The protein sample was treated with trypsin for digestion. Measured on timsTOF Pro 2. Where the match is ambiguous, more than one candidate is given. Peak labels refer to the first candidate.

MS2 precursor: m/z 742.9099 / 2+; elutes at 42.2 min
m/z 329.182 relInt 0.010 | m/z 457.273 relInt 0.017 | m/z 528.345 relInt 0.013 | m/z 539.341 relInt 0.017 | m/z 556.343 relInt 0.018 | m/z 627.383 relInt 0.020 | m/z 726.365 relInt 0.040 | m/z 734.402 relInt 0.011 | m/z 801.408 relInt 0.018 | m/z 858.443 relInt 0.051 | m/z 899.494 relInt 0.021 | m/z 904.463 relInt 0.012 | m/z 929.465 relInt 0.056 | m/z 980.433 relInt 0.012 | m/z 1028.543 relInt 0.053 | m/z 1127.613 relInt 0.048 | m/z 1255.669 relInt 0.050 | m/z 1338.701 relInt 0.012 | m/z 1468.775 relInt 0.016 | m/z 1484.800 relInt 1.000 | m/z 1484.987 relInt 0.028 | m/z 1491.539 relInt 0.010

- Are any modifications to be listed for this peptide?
  No reportable modification.

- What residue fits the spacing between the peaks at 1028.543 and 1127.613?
  With a residue mass of 99.068, valine (V) matches the gap of 99.070.

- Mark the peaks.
  329.182 → internal TQV
457.273 → b4
556.343 → b5
627.383 → b6
734.402 → p-NH3 2+
801.408 → y6
858.443 → y7
899.494 → b9
929.465 → y8
1028.543 → y9
1127.613 → y10
1255.669 → y11
1338.701 → b12
1484.800 → p

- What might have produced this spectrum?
  * KTQVVAGTNYYIK - high, 99%

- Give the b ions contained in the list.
  b4, b5, b6, b9 and b12.

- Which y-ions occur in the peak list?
  y6, y7, y8, y9, y10 and y11.

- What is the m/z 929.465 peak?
  The ion y8 accounts for m/z 929.465: the last 8 residues (AGTNYYIK), charge 1+.